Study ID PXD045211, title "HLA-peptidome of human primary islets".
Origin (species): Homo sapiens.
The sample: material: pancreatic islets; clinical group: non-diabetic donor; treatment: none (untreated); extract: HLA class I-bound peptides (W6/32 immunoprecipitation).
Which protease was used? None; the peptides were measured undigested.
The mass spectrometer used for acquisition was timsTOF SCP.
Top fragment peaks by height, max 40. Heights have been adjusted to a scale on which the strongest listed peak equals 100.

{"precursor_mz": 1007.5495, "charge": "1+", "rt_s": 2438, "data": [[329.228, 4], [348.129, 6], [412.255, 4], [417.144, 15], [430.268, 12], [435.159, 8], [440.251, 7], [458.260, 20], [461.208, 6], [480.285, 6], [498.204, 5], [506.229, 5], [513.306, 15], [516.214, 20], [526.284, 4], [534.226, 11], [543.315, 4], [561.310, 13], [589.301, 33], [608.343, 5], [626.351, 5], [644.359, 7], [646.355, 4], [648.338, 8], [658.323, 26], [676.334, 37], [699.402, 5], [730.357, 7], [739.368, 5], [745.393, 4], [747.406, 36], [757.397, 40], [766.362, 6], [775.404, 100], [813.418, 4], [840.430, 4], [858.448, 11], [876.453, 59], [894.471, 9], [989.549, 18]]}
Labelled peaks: a4 430.268; internal-SEMS 435.159; b4-H2O 440.251; b4 458.260; internal-LSEM 461.208; a5 561.310; b5 589.301; a6 648.338; b6-H2O 658.323; b6 676.334; a7 747.406; b7-H2O 757.397; y7 766.362; b7 775.404; b8-H2O 858.448; b8 876.453; parent-H2O 989.549
Best match: KLSEMSVTL
Certainty: very strong
Chemical formula: C43H78N10O15S
Theoretical neutral mass: 1006.5369 Da
Bond coverage: 6 of 8
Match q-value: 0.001
From protein: Kinesin-like protein KIF1A (KIF1A, Q12756)
Protein positions: 1480-1488
Taxon: Homo sapiens
Neutral mass: 1006.542 Da
Order taken from the database: K1-L2, S3-E4